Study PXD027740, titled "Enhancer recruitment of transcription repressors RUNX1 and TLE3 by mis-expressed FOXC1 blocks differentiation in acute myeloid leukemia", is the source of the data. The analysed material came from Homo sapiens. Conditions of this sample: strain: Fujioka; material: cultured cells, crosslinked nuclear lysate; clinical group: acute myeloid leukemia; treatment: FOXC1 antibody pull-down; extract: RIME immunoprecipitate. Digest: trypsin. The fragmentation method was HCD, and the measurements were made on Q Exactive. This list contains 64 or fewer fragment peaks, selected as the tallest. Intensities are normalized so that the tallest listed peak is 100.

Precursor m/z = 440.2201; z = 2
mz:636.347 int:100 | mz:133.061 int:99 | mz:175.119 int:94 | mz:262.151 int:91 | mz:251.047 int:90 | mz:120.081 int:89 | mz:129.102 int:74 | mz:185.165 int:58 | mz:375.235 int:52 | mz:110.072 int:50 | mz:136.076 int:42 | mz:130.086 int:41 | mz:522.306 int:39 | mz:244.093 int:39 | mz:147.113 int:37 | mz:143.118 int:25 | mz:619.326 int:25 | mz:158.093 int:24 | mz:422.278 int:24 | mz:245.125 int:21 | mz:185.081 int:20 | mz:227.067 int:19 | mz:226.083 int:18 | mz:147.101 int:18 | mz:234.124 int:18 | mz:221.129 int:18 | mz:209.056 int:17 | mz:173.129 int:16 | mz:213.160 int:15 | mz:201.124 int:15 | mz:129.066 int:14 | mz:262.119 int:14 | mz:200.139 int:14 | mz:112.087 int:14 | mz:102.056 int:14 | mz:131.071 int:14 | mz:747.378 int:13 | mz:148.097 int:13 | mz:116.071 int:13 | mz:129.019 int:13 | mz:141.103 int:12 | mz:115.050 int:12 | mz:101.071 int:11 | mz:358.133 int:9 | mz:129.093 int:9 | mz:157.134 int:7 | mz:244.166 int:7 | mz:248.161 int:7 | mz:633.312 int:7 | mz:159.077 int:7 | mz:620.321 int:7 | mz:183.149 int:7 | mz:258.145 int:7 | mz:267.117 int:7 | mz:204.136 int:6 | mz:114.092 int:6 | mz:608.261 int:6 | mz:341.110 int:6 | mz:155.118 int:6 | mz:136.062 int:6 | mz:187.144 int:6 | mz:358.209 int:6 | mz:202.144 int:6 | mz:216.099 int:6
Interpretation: DQNFLSR [99%]
Molecular formula: C37H58N12O13; Precursor mass error: +1.2 ppm; Source protein: Coiled-coil domain-containing protein 15 (CCDC15, Q0P6D6)
Matched peaks:
ion	m/z
y_5	636.35
y_1	175.12
y_2	262.15
imm F	120.08
y_3	375.24
y_4	522.31
b_2	244.09
y_5-NH3	619.33
y_1-NH3	158.09
y_2-NH3	245.13
b_2-NH3	227.07
b_2-H2O	226.08
internal-NF-CO	234.12
internal-LS-CO	173.13
internal-LS	201.12
internal-NF	262.12
imm R-NH3	112.09
y_6-NH3	747.38
imm Q	101.07
b_3	358.13
b_3-NH3	341.11
y_3-NH3	358.21
a_2	216.10